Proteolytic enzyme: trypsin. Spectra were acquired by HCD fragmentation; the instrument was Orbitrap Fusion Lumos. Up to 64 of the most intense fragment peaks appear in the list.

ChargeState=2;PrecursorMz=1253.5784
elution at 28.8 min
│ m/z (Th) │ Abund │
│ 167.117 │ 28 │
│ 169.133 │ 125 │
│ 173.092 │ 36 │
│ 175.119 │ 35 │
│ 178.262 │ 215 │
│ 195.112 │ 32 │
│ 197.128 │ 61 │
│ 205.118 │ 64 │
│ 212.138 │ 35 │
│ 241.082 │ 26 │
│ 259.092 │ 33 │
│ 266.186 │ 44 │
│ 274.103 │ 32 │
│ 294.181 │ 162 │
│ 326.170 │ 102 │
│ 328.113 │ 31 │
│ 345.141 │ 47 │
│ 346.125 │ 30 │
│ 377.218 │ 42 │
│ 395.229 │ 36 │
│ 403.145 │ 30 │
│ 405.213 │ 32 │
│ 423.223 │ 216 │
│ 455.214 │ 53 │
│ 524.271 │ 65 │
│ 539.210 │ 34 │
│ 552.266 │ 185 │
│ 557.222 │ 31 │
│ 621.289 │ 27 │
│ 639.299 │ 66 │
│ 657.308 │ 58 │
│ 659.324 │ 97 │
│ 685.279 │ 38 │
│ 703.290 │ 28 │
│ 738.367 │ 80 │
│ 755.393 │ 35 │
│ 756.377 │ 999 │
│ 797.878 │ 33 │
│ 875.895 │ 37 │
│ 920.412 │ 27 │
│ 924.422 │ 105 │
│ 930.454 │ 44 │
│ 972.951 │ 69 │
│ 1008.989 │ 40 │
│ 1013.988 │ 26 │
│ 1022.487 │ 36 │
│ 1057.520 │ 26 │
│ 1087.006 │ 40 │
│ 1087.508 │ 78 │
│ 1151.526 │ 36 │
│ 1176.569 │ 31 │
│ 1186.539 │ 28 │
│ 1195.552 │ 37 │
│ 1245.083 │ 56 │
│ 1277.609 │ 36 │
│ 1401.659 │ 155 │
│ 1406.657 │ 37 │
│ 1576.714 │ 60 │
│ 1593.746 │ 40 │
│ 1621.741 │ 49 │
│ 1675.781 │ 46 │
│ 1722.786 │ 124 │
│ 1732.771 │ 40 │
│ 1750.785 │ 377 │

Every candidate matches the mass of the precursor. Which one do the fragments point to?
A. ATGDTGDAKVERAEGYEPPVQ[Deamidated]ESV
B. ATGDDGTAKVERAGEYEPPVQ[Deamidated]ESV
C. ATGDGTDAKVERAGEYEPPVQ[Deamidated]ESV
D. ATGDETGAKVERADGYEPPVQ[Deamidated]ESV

The peptide is ATGDETGAKVERADGYEPPVQ[Deamidated]ESV (D). b and y ions matched in the spectrum: 14 for A, 13 for B, 13 for C and 18 for D.

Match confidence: 99%
Marked peaks: 167.117 = PP-CO internal, 169.133 = PV-CO internal, 173.092 = b2, 195.112 = PP internal, 197.128 = PV internal, 205.118 = y2, 241.082 = Q[Deamidated]E-H2O internal, 259.092 = Q[Deamidated]E internal, 274.103 = TGD internal, 294.181 = PPV internal, 326.170 = PVQ[Deamidated] internal, 328.113 = DET-H2O internal, 345.141 = b4, 346.125 = DET internal, 403.145 = TGDE internal, 423.223 = EPPV internal, 455.214 = PVQ[Deamidated]E internal, 552.266 = PPVQ[Deamidated]E internal, 557.222 = b6-H2O, 639.299 = PPVQ[Deamidated]ES internal, 659.324 = y6, 685.279 = b8-H2O, 703.290 = b8, 738.367 = y7-H2O, 756.377 = y7, 875.895 = b17++, 924.422 = b18++, 930.454 = b10, 972.951 = b19++, 1022.487 = b20++, 1087.006 = b21++, 1087.508 = b21++ 13C, 1151.526 = b22++, 1186.539 = b23-NH3++, 1401.659 = b14, 1576.714 = y14, 1593.746 = a16, 1621.741 = b16, 1675.781 = y15, 1722.786 = a17, 1732.771 = b17-H2O, 1750.785 = b17